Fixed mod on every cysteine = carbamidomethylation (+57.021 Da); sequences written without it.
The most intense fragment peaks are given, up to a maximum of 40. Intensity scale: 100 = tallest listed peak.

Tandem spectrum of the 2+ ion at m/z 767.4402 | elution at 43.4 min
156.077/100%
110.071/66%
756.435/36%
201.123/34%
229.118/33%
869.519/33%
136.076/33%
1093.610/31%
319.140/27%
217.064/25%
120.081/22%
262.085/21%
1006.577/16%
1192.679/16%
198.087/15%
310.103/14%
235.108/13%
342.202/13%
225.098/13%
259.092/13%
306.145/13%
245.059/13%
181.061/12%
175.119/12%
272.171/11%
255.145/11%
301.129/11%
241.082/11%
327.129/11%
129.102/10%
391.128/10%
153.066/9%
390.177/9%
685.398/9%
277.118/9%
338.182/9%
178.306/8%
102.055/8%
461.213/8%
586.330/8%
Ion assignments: 175.119 is y1 +R, 272.171 is y2 +P, 586.330 is y5 +TNV, 685.398 is y6 +V, 756.435 is y7 +A, 869.519 is y8 +L, 1006.577 is y9 +H, 1093.610 is y10 +S, 1192.679 is y11 +V, 229.118 is b2 +DI, 342.202 is b3 +I, 255.145 is y2-NH3, 201.123 is a2, 225.098 is SH internal, 338.182 is SHL internal, 110.071 is imm. H
Leading candidate: DIIVSHLAVTNVPR
Confidence: 99%
Calculated monoisotopic mass: 1532.8675 Da
Precursor mass error: -1.1 ppm
Backbone bonds with an ion: 10 of 13
Neutral mass: 1532.866 Da
Residues the ladder does not order: D1-I2, T10-V12

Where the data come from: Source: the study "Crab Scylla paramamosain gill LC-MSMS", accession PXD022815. Biological source: Scylla paramamosain. Gill proteins extracted with 8 M urea and sonication, cleaned up, separated by SDS-PAGE in five fractions, in-gel trypsin digestion, fractions pooled; C18 nanoLC with 194 min gradient on Orbitrap Fusion Lumos, DDA HCD; MaxQuant LFQ. Protein cleavage by trypsin. Instrument: Orbitrap Fusion Lumos (fragmentation by HCD).